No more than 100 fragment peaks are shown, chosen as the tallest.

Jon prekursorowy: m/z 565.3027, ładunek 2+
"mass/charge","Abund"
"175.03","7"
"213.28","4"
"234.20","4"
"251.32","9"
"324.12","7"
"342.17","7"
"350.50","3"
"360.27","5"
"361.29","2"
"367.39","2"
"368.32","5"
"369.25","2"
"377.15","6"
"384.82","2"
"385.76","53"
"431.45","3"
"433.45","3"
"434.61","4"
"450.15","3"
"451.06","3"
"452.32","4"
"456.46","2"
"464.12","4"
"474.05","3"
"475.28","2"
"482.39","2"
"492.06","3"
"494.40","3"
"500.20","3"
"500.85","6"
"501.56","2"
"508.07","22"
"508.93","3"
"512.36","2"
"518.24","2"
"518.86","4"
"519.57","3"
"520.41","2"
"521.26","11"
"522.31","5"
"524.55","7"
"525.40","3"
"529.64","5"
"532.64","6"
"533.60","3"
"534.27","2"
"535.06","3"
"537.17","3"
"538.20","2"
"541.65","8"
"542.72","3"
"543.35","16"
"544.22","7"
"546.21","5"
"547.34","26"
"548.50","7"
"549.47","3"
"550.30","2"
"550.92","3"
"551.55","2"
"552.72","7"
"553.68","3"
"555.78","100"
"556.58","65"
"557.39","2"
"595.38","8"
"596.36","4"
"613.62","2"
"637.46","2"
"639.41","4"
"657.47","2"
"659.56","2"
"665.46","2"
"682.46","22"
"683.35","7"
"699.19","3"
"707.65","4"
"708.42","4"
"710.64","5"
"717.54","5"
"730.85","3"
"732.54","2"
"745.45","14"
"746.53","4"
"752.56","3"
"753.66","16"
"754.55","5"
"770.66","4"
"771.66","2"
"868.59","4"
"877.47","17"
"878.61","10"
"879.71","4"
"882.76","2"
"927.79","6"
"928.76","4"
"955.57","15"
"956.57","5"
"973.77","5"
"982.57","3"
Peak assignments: 385.76 = y7²⁺; 360.27 = b3 +(ac)-STE; 518.24 = b5 +AS; 745.45 = b7 +AR; 955.57 = b9 +PL; 595.38 = y5-NH3; 682.46 = y6-NH3; 752.56 = y7-H2O; 342.17 = b3-H2O; 596.36 = y5-NH3 iso1; 683.35 = y6-NH3 iso1; 746.53 = b7 iso1; 956.57 = b9 iso1
Proposed peptide: (ac)-STEASARPLR 99%
Elemental formula: C46H80N16O17 | Calculated mass: 1128.5887 Da | Mass error: +1.9 ppm | Backbone bonds with an ion: 4 of 9 | Protein's organism: Mus musculus | Stretches of unproven order: S1-E3, A4-S5, A6-R7, P8-L9

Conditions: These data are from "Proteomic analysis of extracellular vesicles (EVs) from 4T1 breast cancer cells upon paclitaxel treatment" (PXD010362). Origin (species): Mus musculus. Sample conditions: strain: 4T1; material: extracellular vesicles; treatment: vehicle (cremophor); time: 72 h; medium: EV-depleted medium with 5% FBS. Mass spectrometer: LTQ Orbitrap Elite. The fragment scans are low resolution (about ±0.5 m/z).